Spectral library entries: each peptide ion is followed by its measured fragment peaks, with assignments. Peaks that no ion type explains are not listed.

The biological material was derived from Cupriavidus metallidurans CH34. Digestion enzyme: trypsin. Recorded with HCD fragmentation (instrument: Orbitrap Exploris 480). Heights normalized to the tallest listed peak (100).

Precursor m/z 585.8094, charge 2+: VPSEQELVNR
157.10=21 "internal-PS-CO"
158.09=4 "y1-NH3"
167.08=8 "internal-PS-H2O"
169.13=18 "a2"
175.12=24 "y1"
185.09=26 "internal-PS"
189.09=5 "internal-SE-CO"
197.13=11 "b2"
199.07=2 "internal-SE-H2O"
217.08=7 "internal-SE"
240.10=3 "internal-EQ-H2O"
258.11=4 "internal-EQ"
272.13=6 "y2-NH3"
289.16=11 "y2"
296.12=10 "internal-PSE-H2O"
314.14=9 "internal-PSE"
371.20=3 "y6-NH3++"
388.23=14 "y3"
442.19=7 "internal-PSEQ"
501.32=21 "y4"
527.27=7 "y9-H2O++"
536.27=60 "y9++"
571.24=5 "internal-PSEQE"
612.34=3 "y5-H2O"
630.36=23 "y5"
684.32=6 "internal-PSEQEL"
740.41=3 "y6-H2O"
741.39=6 "y6-NH3"
758.41=31 "y6"
869.45=6 "y7-H2O"
887.46=30 "y7"
956.48=6 "y8-H2O"
957.47=9 "y8-NH3"
974.49=100 "y8"
1071.54=24 "y9"
Conf.: very high

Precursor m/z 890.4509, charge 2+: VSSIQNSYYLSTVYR
158.09=11 "y1-NH3"
159.11=14 "a2"
169.10=11 "b2-H2O"
175.12=76 "y1"
187.11=12 "b2"
256.13=65 "b3-H2O"
274.14=17 "b3"
338.18=13 "y2"
437.25=12 "y3"
443.23=18 "internal-SIQN"
625.34=45 "y5"
738.41=37 "y6"
901.48=48 "y7"
1064.55=45 "y8"
1151.57=65 "y9"
1248.60=23 "y10-NH3"
1265.61=100 "y10"
1376.65=31 "y11-NH3"
1393.67=69 "y11"
Conf.: very high

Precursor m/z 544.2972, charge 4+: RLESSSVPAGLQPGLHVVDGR
155.08=2 "internal-PG"
158.09=3 "y1-NH3"
169.10=21 "internal-PA"
171.11=8 "internal-GL"
175.12=7 "y1"
191.12=3 "b3-H2O++"
197.13=3 "internal-VP"
226.12=30 "internal-QP"
232.14=60 "y2"
237.13=3 "internal-HV"
242.15=11 "internal-LQ"
299.17=5 "internal-GLQ"
321.67=5 "b6-H2O++"
339.20=17 "internal-LQP"
341.68=11 "y6++"
347.17=7 "y3"
370.21=4 "internal-AGLQ"
398.22=3 "y7++"
399.23=8 "b3"
405.22=4 "internal-PGLH"
426.74=2 "y8++"
446.24=12 "y4"
451.23=3 "internal-HVVD"
467.26=15 "internal-PAGLQ"
472.60=20 "y14+++"
475.26=42 "y9++"
486.27=5 "b4"
530.29=13 "y10-H2O++"
530.78=25 "y10-NH3++"
555.29=9 "b5-H2O"
573.30=5 "b5"
624.35=8 "y12++"
624.84=9 "y12++ M+1"
632.34=25 "a6"
642.32=45 "b6-H2O"
659.87=13 "y13++"
660.33=73 "b6"
682.36=17 "y6"
708.39=13 "y14++"
731.40=73 "a7"
741.39=3 "b7-H2O"
759.40=45 "b7"
795.45=3 "y7"
852.47=9 "y8"
931.52=2 "y9-H2O"
932.49=4 "y9-NH3"
949.52=100 "y9"
984.50=3 "b10"
1077.57=8 "y10"
1247.68=2 "y12"
Conf.: very high

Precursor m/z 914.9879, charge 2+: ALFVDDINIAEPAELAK
157.13=36 "a2"
169.10=8 "internal-PA"
185.13=54 "b2"
200.14=6 "y2-H2O"
201.09=3 "internal-AE"
201.12=5 "y2-NH3"
218.15=10 "y2"
219.15=29 "internal-FV-CO"
228.13=12 "internal-IN"
233.17=4 "internal-LF-CO"
247.14=15 "internal-FV"
261.16=8 "internal-LF"
298.14=25 "internal-AEP"
299.17=5 "internal-NIA"
330.13=10 "internal-VDD"
331.23=16 "y3"
332.20=53 "b3"
343.16=4 "internal-DIN"
344.15=8 "internal-DDI"
362.17=11 "internal-FVD"
369.18=4 "internal-AEPA"
403.27=4 "a4"
411.22=17 "internal-IAEP"
428.22=5 "internal-NIAE"
431.27=6 "b4"
458.19=7 "internal-DDIN"
460.28=13 "y4"
477.20=18 "internal-FVDD"
482.26=14 "internal-PAELA"
546.29=4 "b5"
610.36=4 "y6-H2O"
628.37=100 "y6"
643.31=5 "b6-H2O"
661.32=9 "b6"
739.40=10 "y7-H2O"
757.41=21 "y7"
774.40=3 "b7"
828.45=52 "y8"
888.45=3 "b8"
941.53=17 "y9"
1038.55=5 "y10-NH3"
1055.57=33 "y10"
1168.65=10 "y11"
1283.69=10 "y12"
1398.71=21 "y13"
1497.78=8 "y14"
Conf.: very high